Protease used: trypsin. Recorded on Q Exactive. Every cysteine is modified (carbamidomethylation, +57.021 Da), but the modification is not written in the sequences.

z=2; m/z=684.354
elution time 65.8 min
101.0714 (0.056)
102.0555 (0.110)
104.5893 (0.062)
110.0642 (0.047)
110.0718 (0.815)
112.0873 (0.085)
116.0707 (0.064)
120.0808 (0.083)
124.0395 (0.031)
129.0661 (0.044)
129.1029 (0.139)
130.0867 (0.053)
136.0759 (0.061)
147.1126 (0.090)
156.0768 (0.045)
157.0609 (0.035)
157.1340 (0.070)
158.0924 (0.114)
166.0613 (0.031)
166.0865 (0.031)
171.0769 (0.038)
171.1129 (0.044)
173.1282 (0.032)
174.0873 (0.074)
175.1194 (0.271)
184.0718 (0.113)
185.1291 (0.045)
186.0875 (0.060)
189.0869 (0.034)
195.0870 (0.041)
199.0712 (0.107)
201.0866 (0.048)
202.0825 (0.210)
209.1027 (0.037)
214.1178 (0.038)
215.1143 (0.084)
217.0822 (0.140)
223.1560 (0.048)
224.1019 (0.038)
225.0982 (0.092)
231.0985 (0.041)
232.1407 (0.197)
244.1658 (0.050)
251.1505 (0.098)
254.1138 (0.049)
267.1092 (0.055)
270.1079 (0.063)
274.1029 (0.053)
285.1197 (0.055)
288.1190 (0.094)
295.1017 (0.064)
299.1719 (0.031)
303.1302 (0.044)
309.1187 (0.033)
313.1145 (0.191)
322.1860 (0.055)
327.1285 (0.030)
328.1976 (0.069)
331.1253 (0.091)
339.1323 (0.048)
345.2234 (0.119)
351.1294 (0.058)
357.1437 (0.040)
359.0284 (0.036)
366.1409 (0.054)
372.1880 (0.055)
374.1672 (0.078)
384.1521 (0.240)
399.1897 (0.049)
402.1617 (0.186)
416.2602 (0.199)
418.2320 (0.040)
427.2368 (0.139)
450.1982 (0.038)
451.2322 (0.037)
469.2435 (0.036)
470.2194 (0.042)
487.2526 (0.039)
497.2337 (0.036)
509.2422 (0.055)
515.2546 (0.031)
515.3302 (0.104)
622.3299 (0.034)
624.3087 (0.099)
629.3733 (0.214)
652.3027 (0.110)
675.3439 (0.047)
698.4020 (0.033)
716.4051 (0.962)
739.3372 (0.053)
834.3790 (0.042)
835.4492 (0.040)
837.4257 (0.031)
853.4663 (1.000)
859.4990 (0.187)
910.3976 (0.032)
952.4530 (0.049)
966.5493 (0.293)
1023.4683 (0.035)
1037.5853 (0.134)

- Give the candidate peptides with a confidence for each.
  GGSEALHSNVALGR - near certain

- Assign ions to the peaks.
  175.12 → y1+
232.14 → y2+
345.22 → y3+
416.26 → y4+
515.33 → y5+
629.37 → y6+
716.41 → y7+
853.47 → y8+
427.24 → y8++
966.55 → y9+
1037.59 → y10+
202.08 → b3+
331.13 → b4+
402.16 → b5+
652.30 → b7+
739.34 → b8+
952.45 → b10+
158.09 → y1-NH3+
215.11 → y2-NH3+
328.20 → y3-NH3+
835.45 → y8-H2O+
418.23 → y8-H2O++
184.07 → b3-H2O+
313.11 → b4-H2O+
384.15 → b5-H2O+
497.23 → b6-H2O+
174.09 → a3+
303.13 → a4+
374.17 → a5+
624.31 → a7+
675.34 → p-H2O++
157.13 → internal AL-CO
171.11 → internal VA
185.13 → internal AL
189.09 → internal SE-CO
199.07 → internal SE-H2O
201.09 → internal EA
214.12 → internal NV
217.08 → internal SE
223.16 → internal LH-CO
225.10 → internal HS
251.15 → internal LH
270.11 → internal SEA-H2O
274.10 → internal GSE
288.12 → internal SEA
322.19 → internal ALH
372.19 → internal SNVA
451.23 → internal EALH
102.06 → Imm-E
110.07 → Imm-H
112.09 → Imm-R-NH3

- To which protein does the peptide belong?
  Gamma-glutamyl phosphate reductase (proA, Q7WH30), residues 150 to 163.

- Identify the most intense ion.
  m/z 853.4663: y8+, the last 8 residues (HSNVALGR), charge 1+.